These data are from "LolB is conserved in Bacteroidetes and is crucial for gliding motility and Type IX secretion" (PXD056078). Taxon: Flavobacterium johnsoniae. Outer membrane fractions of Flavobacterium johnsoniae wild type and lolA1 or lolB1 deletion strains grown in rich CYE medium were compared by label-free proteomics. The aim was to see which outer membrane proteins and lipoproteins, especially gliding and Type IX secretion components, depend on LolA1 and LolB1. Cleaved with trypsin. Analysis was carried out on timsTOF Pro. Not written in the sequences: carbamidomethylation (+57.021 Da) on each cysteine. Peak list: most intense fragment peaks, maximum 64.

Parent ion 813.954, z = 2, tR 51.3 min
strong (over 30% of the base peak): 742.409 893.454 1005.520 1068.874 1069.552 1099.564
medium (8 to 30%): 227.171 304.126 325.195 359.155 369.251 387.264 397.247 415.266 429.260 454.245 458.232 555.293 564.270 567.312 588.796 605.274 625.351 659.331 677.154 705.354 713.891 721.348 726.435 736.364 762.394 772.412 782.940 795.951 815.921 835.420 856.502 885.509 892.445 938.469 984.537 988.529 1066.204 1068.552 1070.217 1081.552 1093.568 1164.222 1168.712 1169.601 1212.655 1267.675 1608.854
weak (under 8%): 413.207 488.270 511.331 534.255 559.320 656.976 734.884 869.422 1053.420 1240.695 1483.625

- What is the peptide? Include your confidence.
  VTTILDELPEEVIR
Match confidence: 0.99

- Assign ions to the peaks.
  387.26 [y3] | 742.41 [y6] | 984.54 [y8] | 1099.56 [y9] | 1212.66 [y10] | 713.89 [y12(2+)] | 772.41 [b7] | 885.51 [b8] | 1081.55 [y9-H2O] | 397.25 [b4-H2O] | 625.35 [b6-H2O] | 1093.57 [b10-H2O]

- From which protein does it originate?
  Hydrophobic/amphiphilic exporter-1, HAE1 family (SAMN05444388_104347, A0A1M5MXF5), residues 111 to 124; number of other genes with the same peptide: 1.

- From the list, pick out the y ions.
  y3, y6, y8, y9, y10 and y12.